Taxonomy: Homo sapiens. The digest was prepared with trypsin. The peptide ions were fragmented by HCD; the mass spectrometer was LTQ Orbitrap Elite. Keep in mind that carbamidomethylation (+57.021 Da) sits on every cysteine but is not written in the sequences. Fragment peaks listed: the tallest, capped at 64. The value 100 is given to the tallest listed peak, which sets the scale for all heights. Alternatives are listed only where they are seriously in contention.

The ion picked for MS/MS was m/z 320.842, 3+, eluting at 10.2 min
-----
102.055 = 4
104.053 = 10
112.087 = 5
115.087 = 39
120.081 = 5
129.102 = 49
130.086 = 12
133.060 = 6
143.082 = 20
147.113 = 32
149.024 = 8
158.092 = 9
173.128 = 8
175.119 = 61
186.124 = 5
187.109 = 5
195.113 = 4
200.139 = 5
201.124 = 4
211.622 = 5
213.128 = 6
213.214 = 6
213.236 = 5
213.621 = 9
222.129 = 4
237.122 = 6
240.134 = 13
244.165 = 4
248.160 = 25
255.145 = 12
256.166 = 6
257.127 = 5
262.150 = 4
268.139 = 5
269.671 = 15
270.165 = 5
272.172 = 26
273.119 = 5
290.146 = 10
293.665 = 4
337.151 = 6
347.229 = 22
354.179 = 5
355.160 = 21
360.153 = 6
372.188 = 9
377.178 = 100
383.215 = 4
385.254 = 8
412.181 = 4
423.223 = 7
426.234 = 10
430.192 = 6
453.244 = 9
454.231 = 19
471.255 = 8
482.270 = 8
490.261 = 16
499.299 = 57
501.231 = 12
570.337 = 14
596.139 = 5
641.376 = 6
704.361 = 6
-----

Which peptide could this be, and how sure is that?
QKDVLSDR
Confidence: confident, 99%

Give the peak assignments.
imm. R-NH3 112.087, y1-NH3 158.092, y1 175.119, y4-NH3++ 237.122, b2-NH3 240.134, y2-NH3 273.119, y2 290.146, b3-H2O 354.179, b3-NH3 355.160, y3-NH3 360.153, b3 372.188, y3 377.178, b4-H2O 453.244, b4-NH3 454.231, b4 471.255, y4 490.261, y6 704.361

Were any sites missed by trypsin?
The enzyme failed to cut after K2, giving a count of 1.

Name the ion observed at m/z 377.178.
m/z 377.178 represents y3, namely the last 3 residues (SDR), charge 1+.

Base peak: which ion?
m/z 377.178 is y3: the last 3 residues (SDR), charge 1+.

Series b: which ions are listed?
b3 and b4.